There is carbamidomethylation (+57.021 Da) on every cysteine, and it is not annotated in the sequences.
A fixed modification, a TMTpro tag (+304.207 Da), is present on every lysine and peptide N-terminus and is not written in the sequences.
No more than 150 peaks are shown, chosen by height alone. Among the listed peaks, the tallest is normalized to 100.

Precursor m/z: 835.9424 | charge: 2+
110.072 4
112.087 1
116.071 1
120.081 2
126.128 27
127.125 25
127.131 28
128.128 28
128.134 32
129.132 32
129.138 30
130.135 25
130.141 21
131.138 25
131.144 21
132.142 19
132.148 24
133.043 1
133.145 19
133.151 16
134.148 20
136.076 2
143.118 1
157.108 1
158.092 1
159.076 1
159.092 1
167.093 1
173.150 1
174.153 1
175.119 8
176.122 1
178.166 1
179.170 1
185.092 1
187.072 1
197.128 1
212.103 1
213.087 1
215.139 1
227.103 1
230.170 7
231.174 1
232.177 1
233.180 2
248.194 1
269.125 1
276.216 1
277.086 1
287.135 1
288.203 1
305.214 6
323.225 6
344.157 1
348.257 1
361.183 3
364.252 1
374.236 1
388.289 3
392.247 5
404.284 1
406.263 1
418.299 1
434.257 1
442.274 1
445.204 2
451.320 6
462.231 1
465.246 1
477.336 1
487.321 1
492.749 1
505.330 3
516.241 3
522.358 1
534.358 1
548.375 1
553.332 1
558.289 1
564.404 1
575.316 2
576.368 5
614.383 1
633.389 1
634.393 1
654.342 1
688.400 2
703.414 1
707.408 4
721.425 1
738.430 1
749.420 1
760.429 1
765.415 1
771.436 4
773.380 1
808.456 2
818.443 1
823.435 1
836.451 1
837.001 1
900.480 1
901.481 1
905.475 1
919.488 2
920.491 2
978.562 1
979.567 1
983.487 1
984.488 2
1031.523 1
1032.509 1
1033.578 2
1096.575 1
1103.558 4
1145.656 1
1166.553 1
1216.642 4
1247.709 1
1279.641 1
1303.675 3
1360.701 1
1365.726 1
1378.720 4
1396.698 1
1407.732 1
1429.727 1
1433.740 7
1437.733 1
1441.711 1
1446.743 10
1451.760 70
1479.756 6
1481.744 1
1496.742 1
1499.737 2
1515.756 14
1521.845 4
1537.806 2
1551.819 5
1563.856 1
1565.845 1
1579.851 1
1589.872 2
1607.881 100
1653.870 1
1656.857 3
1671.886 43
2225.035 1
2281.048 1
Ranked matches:
  SLAMEM[Oxidation]ILTGER (prob. 85%)
  another sequence or form (prob. 15%)
Molecular formula: C64[13C]7H124N16[15N]2O23S2
Error: -0.1 ppm
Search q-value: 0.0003
Protein's organism: Python bivittatus
Annotated peaks:
129.132	reporter
128.134	reporter
129.138	reporter
128.128	reporter
127.131	reporter
126.128	reporter
131.138	reporter
127.125	reporter
130.135	reporter
132.148	reporter
130.141	reporter
131.144	reporter
134.148	reporter
132.142	reporter
133.145	reporter
133.151	reporter
175.119	y1
305.214	cleaved tag
392.247	b1
576.368	b3
771.436	y7-CH4SO
707.408	b4
505.330	b2
361.183	y3
445.204	y4-NH3
919.488	b6-CH4SO
688.400	y6
575.316	y5
462.231	y4
344.157	y3-NH3
1145.656	b8-CH4SO
158.092	y1-NH3
548.375	a3
477.336	a2
364.252	a1
818.443	b5-H2O
1096.575	b7
983.487	b6
112.087	imm(R-NH3)
1166.553	y10
1031.523	y9-CH4SO
558.289	y5-NH3
487.321	b2-H2O
1279.641	y11
287.135	y2-NH3
176.122	y1 M+1
900.480	y8-CH4SO
157.108	y1-H2O

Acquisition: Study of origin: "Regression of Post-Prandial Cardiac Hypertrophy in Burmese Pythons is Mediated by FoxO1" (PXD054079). The sample was prepared from Python bivittatus. Sample details: material: heart ventricle tissue; mixed: pooled feeding timepoints (TMT multiplex). The proteins were cleaved with trypsin. Acquired on Q Exactive HF-X. Peaks come from MaxQuant's processed lists, in which most multiply charged fragments are given as 1+.